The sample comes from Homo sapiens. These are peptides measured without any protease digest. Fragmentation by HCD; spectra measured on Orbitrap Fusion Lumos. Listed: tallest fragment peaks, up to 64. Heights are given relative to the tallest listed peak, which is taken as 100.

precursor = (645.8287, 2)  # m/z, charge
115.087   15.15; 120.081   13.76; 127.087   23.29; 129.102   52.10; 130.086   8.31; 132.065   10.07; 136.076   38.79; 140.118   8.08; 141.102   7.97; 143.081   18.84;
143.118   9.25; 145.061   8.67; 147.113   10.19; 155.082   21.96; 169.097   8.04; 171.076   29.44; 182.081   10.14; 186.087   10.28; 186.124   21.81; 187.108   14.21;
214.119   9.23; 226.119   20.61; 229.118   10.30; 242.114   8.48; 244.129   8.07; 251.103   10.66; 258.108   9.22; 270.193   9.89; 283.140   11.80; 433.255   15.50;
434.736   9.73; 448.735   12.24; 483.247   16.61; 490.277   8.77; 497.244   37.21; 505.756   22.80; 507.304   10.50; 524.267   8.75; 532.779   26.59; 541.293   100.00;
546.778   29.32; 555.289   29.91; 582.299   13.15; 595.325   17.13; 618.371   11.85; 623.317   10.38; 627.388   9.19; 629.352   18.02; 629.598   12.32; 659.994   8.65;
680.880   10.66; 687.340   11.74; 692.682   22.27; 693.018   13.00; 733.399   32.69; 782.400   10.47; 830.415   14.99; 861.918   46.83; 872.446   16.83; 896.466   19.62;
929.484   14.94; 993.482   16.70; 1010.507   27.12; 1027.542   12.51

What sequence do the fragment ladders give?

The uncharged mass of the precursor at m/z 645.8287 (2+) is 1289.643 Da.

Start at 1.007 (a proton) and follow the b series from the N-terminus:
b2 270.193: +269.186 = a gap (could be L/I + R, in either order)
b3 433.255: +163.062 = Y
b4 490.277: +57.022 = G
b5 618.371: +128.094 = K
b6 733.399: +115.028 = D
b7 896.466: +163.067 = Y
b8 1010.507: +114.041 = N
Step from the final b ion to the whole peptide (MH+ - H2O): 262.13 = a gap (could be V + Y, in either order)

These singly charged ions give only part of the sequence: [269.186]YGKDYN[262.13].

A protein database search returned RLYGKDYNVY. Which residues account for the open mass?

- RL: calculated 269.185, observed 269.186
- VY: calculated 262.132, observed 262.13
Its calculated mass is 1289.640 Da, and the precursor gives 1289.643.

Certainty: high, 99%
Labelled peaks: {"136.076": "imm. Y", "497.244": "b8-NH3++", "733.399": "b6", "555.289": "b9++", "546.778": "b9-NH3++", "1010.507": "b8", "505.756": "b8++", "896.466": "b7", "993.482": "b8-NH3", "433.255": "b3", "448.735": "b7++", "618.371": "b5", "182.081": "y1", "270.193": "b2", "490.277": "b4"}